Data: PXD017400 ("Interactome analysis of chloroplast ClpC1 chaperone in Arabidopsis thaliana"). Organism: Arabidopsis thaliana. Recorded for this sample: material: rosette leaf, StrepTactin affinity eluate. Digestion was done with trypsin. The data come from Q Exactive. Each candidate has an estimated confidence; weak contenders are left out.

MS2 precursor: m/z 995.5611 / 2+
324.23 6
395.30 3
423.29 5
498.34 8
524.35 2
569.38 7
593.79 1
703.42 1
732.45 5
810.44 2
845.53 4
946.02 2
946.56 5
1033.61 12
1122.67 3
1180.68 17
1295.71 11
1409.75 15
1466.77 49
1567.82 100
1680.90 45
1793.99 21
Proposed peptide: PLIVTGNDFSTLYAPLIR - 99%
Modified residues: none
Backbone bonds with an ion: 11 of 17
Cleavage: one end was not made by the enzyme
Order taken from the database: P1-I3, S10-T11, P15-R18
Annotation: {"y14": 1567.82, "y13": 1466.77, "y10": 1180.68, "y12": 1409.75, "y9": 1033.61, "y11": 1295.71, "y4": 498.34, "y5": 569.38, "b3": 324.23, "y6": 732.45, "y7": 845.53, "b8": 810.44, "b5": 524.35}